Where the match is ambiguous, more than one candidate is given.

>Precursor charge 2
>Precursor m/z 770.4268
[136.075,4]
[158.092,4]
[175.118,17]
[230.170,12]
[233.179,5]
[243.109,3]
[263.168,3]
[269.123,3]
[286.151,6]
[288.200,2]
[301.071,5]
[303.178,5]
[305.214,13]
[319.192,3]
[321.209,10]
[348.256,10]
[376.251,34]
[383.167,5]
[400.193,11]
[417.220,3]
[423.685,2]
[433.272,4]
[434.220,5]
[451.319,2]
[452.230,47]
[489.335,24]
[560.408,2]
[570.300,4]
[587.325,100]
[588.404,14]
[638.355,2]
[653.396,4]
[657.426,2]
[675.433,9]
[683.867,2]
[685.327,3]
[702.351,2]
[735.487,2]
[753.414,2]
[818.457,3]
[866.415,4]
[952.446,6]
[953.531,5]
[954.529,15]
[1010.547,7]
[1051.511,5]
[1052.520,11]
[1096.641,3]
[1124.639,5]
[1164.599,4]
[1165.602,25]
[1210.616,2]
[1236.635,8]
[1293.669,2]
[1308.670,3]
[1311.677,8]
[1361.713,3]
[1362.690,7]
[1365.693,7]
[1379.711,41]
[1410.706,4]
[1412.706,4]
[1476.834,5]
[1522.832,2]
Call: [+304.2071]-ALVSYDGLNQR (prob. 99%)
Modified residues: a TMTpro tag on the N-terminus
Mass error: +0.8 ppm
Backbone bonds with an ion: 10 of 10
Protein match: Mammalian ependymin-related protein 1 (Epdr1, Q99M71)
Residues: 65-75
Measured neutral mass: 1538.839 Da
Order not shown by the fragments: none
Peak labels: y5 (587.33), b1 (376.25), b2 (489.34), y1 (175.12), b3 (588.40), tag ion (305.21), y3-17 (400.19), a1 (348.26), b4 (675.43), b7 (1010.55), y8 (952.45), y2-17 (286.15), b6 (953.53), y9 (1051.51), y2 (303.18), y5-17 (570.30), immonium Y (136.08), y10 (1164.60), y1-17 (158.09), y6-17 (685.33), int NQ (243.11), y3 (417.22), y6 (702.35), a3 (560.41), b4-18 (657.43)

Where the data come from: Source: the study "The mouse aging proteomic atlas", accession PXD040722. The specimen is from Mus musculus. Experimental condition: strain: C57BL/6J; genotype: wild type; mixed in run: ages 6, 15, 24 and 30 months. The peptides come from proteins digested with trypsin. The data come from Orbitrap Fusion Lumos.